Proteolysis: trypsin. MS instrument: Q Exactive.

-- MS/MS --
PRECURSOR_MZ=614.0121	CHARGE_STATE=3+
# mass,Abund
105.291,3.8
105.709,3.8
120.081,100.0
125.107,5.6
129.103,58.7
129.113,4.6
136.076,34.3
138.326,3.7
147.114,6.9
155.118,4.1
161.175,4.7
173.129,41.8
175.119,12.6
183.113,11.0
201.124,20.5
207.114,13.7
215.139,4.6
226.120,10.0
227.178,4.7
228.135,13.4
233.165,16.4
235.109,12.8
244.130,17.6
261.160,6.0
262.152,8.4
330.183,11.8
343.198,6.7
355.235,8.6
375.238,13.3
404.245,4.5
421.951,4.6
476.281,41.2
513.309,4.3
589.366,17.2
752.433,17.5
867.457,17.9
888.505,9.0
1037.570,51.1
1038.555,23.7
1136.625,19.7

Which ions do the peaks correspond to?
{"Imm-F": 120.081, "y9+": 1037.570, "a2+": 173.129, "y4+": 476.281, "Imm-Y": 136.076, "b2+": 201.124, "y10+": 1136.625, "y7+": 867.457, "int DK": 244.130, "y6+": 752.433, "y5+": 589.366, "int FL-CO": 233.165, "int SF-CO": 207.114, "y3+": 375.238, "int SF": 235.109, "y1+": 175.119, "b3-H2O+": 330.183, "b2-H2O+": 183.113, "y2+": 262.152, "int DKV": 343.198, "int FL": 261.160, "int LT": 215.139, "Imm-R": 129.113}

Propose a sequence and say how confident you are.
#1 LSFLDKVGLDYLTLSR 0.99

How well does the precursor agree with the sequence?
The theoretical value, m/z 614.0120, yields a relative error of +0.1 ppm.

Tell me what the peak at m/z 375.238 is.
The ion y3+ gives the peak at m/z 375.238; it corresponds to the last 3 residues (LSR), charge 1+.